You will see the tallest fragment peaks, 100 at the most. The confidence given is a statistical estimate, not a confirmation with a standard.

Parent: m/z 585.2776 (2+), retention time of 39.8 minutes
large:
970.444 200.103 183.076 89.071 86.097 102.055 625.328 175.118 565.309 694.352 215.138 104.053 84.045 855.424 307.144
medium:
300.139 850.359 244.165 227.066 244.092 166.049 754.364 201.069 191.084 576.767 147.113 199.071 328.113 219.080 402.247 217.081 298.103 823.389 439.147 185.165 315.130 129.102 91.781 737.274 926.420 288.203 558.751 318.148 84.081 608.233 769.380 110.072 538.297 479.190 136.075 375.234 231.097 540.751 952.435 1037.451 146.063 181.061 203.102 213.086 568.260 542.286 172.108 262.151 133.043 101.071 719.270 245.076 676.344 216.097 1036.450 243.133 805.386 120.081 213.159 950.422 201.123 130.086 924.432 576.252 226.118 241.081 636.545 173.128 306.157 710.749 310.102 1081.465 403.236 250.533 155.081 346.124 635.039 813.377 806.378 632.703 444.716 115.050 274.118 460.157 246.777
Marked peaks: 175.118 (y1 +R), 262.151 (y2 +S), 375.234 (y3 +L), 538.297 (y4 +Y), 625.328 (y5 +S), 754.364 (y6 +E), 855.424 (y7 +T), 970.444 (y8 +D), 200.103 (b2 +AQ), 315.130 (b3 +D), 952.435 (y8-H2O), 1081.465 (y9-NH3), 540.751 (y9-H2O^2), 183.076 (b2-NH3), 298.103 (b3-NH3), 172.108 (a2), 576.767 (prec-NH3^2), 84.045 (immonium E-H2O), 86.097 (immonium L/I), 101.071 (immonium Q), 102.055 (immonium E), 136.075 (immonium Y)
Likeliest peptide: AQDTESYLSR (confidence 99%)
Formula: C48H76N14O20 | Precursor error: +3.9 ppm | Intensity explained: 37% | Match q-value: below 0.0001 | Neutral mass: 1168.541 Da | Order not fixed by the main ion series: A1-Q2
Likely also present: EDTEEYNLR, 2+, precursor 584.76. Ions: 245.076 (b2), 288.203 (y2), 346.124 (b3), 402.247 (y3), 565.309 (y4), 694.352 (y5), 823.389 (y6)

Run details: This sample is of Mus musculus origin. Conditions of this sample: material: retina; genotype: Pde6b rd10 homozygous; health: retinitis pigmentosa model; time: postnatal day 38; setting: dark rearing to postnatal day 28, then cyclic light rearing for 9 days; sex: male. The proteins were cleaved with trypsin. Data were collected with HCD fragmentation on Q Exactive.